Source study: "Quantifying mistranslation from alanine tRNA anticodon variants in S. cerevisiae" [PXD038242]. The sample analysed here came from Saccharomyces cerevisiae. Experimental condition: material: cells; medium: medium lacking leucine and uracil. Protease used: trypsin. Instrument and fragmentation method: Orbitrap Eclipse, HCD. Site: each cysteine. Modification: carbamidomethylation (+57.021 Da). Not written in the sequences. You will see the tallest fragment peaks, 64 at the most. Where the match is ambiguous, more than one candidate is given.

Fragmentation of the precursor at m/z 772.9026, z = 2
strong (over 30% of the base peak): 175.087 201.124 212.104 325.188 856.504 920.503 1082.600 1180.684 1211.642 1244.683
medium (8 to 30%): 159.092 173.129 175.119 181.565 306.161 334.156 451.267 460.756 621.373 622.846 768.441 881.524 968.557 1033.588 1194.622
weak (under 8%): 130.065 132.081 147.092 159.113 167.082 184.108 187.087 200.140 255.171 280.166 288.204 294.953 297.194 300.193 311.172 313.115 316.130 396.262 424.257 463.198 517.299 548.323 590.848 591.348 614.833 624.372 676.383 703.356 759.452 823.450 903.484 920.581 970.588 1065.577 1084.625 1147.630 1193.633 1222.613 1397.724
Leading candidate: FWENSIFK(ac)YLR (99%)
Theoretical neutral mass: 1543.7823 Da
Mass error: +5.4 ppm
Source protein: Actin-related protein 3 (ARP3, P47117)
Protein's organism: Saccharomyces cerevisiae
Measured neutral mass: 1543.791 Da
Annotation: immonium W (159.09), y1 (175.12), y2 (288.20), a2 (306.16), b2 (334.16), y3 (451.27), b3 (463.20), y4 (621.37), y5 (768.44), y6 (881.52), y7 (968.56), y8-NH3 (1065.58), y8 (1082.60), y9-H2O (1193.63), y9-NH3 (1194.62), y9 (1211.64), y10 (1397.72)